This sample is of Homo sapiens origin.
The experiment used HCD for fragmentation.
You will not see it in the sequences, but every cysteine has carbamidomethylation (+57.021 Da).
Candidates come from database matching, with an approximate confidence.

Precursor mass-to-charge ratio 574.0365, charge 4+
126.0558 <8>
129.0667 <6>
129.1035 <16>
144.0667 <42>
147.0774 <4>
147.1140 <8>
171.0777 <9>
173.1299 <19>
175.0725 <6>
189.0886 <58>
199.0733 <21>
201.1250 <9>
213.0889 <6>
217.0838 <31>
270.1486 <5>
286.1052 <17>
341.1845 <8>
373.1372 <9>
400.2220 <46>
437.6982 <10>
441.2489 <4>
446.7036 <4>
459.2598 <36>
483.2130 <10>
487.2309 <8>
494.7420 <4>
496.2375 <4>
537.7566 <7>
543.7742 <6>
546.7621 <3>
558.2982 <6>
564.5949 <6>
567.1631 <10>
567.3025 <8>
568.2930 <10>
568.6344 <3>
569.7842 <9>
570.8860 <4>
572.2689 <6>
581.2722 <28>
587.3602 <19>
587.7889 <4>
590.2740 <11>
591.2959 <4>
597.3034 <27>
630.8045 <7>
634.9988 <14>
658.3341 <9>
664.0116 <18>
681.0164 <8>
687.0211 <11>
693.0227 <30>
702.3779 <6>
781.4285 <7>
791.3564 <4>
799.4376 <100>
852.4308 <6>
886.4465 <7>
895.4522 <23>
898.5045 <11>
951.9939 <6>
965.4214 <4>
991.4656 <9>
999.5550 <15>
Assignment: DTSSLSSNHDHLTVPDKPAGSK
How sure: firm, 99%
Also possible: none
Chemical formula: C95H153N29O37; Monoisotopic mass: 2292.0982 Da; Cleavages seen: 12 of 21; Precursor neutral mass: 2292.117 Da; Stretches of unproven order: D1-T2, S7-L12, P18-S21
Labelled peaks:
129.0667  internal-AG
129.1035  y_1-H2O
147.0774  internal-SS-CO
147.1140  y_1
173.1299  internal-SL-CO
175.0725  internal-SS
189.0886  a_2
199.0733  b_2-H2O
201.1250  internal-SL
213.0889  internal-PD
217.0838  b_2
286.1052  b_3-H2O
341.1845  internal-PDK
373.1372  b_4-H2O
400.2220  y_8++
441.2489  y_5-H2O
459.2598  y_5
568.2930  y_16+++
569.7842  p-NH3++++
587.3602  y_6
597.3034  y_17+++
634.9988  y_18+++
664.0116  y_19+++
693.0227  y_20+++
702.3779  y_7
781.4285  y_8-H2O
799.4376  y_8
886.4465  y_17-H2O++
895.4522  y_17++
898.5045  y_9
951.9939  y_18++
999.5550  y_10